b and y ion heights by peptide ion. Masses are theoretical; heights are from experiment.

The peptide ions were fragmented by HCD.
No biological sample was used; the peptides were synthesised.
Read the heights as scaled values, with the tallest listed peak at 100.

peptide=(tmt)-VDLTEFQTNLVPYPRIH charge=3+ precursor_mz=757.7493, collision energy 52
156.077; 30 y1
269.161; 13 y2
329.239; 20 b1
444.266; 100 b2
522.315; 14 y4
557.350; 34 b3
658.397; 30 b4
685.378; 3 y5
782.431; 14 y6
787.440; 47 b5
881.499; 1 y7
934.508; 5 b6
1062.567; 1 b7

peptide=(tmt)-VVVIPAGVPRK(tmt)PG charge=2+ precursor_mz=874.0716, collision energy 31
173.092; 2 y2
329.239; 51 b1
428.307; 43 b2
527.375; 72 b3
530.350; 2 y3
554.345; 9 y9(2+)
609.400; 4 b10(2+)
610.887; 4 y10(2+)
640.460; 80 b4
660.422; 3 y11(2+)
709.956; 6 y12(2+)
783.504; 9 y5
788.029; 9 b11(2+)
808.549; 2 b6
882.572; 2 y6
939.594; 5 y7
964.639; 5 b8
1010.631; 4 y8
1107.684; 100 y9
1220.768; 20 y10
1319.836; 19 y11
1418.905; 19 y12

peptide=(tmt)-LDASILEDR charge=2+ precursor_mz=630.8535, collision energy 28
175.119; 100 y1
290.146; 88 y2
343.254; 20 b1
419.188; 2 y3
458.281; 48 b2
529.318; 9 b3
532.273; 3 y4
616.350; 22 b4
645.357; 3 y5
729.434; 26 b5
732.389; 4 y6
803.426; 34 y7
842.518; 17 b6
918.453; 14 y8
971.561; 37 b7
1086.588; 33 b8

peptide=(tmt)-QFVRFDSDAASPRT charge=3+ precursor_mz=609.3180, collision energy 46
120.066; 5 y1
120.081; 99 imm. F
276.167; 3 y2
358.229; 97 b1
373.219; 22 y3
380.737; 21 b4(2+)
454.271; 3 b5(2+)
460.251; 13 y4
505.297; 95 b2
511.785; 42 b6(2+)
531.289; 15 y5
555.301; 7 b7(2+)
602.326; 52 y6
604.366; 33 b3
612.814; 100 b8(2+)
648.333; 22 b9(2+)
661.328; 2 y12(2+)
683.851; 8 b10(2+)
717.353; 7 y7
727.367; 4 b11(2+)
804.385; 16 y8
919.412; 6 y9
1022.562; 1 b6
1066.480; 9 y10
1224.621; 4 b8
1295.658; 1 b9